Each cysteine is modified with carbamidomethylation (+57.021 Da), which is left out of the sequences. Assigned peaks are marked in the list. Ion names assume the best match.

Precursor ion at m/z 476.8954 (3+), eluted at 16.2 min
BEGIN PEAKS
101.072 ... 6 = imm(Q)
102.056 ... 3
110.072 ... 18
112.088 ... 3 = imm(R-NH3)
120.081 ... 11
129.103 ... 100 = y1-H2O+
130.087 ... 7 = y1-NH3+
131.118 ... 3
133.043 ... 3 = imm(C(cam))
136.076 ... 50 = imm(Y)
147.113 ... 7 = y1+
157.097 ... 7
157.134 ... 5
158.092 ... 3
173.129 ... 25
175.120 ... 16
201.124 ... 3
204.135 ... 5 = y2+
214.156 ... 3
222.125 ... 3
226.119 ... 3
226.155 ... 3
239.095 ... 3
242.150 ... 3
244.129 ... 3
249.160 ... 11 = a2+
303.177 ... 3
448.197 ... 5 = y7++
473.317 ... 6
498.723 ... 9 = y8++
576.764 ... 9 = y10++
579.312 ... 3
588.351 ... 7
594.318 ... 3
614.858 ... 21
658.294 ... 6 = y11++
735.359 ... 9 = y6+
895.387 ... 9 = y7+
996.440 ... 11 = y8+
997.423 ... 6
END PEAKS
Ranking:
  IYGVTCSCRQGK, 99%
Calculated mass: 1427.6650 Da | Precursor error: -0.4 ppm | Bond coverage: 7 of 11 | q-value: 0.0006

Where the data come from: Taxonomy: Salmo salar. Experimental condition: material: skin mucus; time: 7 weeks of feeding. Digestion was done with trypsin. Instrument: Q Exactive; fragmentation: HCD.